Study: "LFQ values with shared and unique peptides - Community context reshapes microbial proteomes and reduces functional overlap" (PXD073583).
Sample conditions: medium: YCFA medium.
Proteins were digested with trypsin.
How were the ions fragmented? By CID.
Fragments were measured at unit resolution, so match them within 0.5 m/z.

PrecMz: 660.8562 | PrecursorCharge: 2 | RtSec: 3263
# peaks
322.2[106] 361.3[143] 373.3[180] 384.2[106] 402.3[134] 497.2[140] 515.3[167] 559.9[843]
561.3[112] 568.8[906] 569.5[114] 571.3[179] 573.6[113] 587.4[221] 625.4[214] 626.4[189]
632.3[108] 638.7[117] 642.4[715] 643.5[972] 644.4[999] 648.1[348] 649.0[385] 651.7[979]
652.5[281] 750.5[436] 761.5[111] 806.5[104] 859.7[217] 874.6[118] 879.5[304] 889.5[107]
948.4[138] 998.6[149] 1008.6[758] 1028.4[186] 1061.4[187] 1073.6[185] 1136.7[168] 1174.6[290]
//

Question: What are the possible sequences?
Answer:
1. ALQEEYDVLIK (confidence 99%)

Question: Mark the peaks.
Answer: 373.3 is y3 | 568.8 is y9++ | 571.3 is b5 | 587.4 is y5 | 625.4 is y10++ | 651.7 is precursor-H2O++ | 750.5 is y6 | 879.5 is y7 | 948.4 is b8 | 1008.6 is y8 | 1061.4 is b9 | 1136.7 is y9 | 1174.6 is b10

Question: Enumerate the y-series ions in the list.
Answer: y3, y5, y6, y7, y8, y9 and y10.

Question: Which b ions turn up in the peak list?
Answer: b5, b8, b9 and b10.

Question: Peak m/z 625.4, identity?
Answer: The peak at m/z 625.4 belongs to y10++, i.e. the last 10 residues (LQEEYDVLIK), charge 2+.